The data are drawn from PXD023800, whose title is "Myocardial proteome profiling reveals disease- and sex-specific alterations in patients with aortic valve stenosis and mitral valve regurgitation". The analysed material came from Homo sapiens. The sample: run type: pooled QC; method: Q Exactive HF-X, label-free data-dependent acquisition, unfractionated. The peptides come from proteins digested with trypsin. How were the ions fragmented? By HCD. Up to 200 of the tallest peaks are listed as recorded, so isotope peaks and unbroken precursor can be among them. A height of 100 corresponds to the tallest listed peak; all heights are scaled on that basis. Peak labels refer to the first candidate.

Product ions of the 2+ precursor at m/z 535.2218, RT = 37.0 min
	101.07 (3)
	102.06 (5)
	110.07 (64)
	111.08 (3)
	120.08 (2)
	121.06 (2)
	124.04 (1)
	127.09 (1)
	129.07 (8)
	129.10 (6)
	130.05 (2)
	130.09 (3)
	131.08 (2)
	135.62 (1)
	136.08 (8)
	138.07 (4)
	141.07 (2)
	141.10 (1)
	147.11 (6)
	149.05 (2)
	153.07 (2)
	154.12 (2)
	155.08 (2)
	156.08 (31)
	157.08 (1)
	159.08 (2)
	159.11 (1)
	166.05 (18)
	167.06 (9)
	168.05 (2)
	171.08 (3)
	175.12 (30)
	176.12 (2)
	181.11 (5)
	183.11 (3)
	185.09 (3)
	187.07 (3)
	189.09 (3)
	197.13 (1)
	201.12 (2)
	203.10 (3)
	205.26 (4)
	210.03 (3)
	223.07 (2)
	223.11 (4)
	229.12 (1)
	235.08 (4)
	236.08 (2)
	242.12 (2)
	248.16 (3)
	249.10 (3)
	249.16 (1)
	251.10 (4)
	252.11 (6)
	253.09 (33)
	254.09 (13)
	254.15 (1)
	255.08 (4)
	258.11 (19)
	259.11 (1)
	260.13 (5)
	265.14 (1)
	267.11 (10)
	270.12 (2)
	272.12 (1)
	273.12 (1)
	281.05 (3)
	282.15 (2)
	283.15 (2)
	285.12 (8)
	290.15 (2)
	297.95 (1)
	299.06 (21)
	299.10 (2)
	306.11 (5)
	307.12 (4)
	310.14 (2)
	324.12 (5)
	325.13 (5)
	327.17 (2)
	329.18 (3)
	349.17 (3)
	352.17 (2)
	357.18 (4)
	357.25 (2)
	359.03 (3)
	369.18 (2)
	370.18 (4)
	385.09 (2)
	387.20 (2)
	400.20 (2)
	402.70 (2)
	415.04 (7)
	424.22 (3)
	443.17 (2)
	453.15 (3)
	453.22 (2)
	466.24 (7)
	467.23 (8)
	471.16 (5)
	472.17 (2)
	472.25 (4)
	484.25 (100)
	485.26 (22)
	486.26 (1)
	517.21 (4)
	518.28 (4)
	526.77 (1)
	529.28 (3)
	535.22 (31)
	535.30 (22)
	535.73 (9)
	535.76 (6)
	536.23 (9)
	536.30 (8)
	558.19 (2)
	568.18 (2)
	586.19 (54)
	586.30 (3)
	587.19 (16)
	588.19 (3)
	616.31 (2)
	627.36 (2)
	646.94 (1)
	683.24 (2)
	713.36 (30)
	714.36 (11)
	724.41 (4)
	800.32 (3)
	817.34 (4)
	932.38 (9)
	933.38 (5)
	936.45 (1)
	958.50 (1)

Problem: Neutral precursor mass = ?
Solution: The neutral mass is 1068.429 Da, from (m/z − 1.00728) × 2.

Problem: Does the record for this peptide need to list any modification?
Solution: Yes, modified as follows: dioxidation on W3.

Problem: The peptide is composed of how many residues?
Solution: Number of residues: 8.

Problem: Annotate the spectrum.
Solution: 175.12 [y1 +R], 290.15 [y2 +D], 387.20 [y3 +P], 484.25 [y4 +P], 817.34 [y6 +W(+31.99)D], 932.38 [y7 +D], 253.09 [b2 +HD], 471.16 [b3 +W(+31.99)], 586.19 [b4 +D], 683.24 [b5 +P], 273.12 [y2-17], 369.18 [y3-18], 370.18 [y3-17], 466.24 [y4-18], 467.23 [y4-17], 800.32 [y6-17], 453.15 [b3-18], 568.18 [b4-18], 443.17 [a3], 558.19 [a4], 535.22 [precursor^2], 310.14 [DPP internal], 110.07 [imm(H)], 111.08 [imm(H) isotope], 176.12 [y1 isotope], 472.17 [b3 isotope], 485.26 [y4 isotope], 486.26 [y4 2nd isotope], 535.73 [precursor^2 isotope], 536.23 [precursor^2 2nd isotope], 587.19 [b4 isotope], 588.19 [b4 2nd isotope]

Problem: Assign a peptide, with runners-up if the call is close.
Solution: HDW(+31.99)DPPDR
Estimated confidence: probable
Other possibilities: none close

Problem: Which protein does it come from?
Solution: Sorbin and SH3 domain-containing protein 2 (SORBS2, O94875), residues 191 to 198.

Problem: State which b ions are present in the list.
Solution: b2, b3, b4 and b5.

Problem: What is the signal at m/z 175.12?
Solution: You are looking at y1 at m/z 175.12, which corresponds to the last residue (R), charge 1+.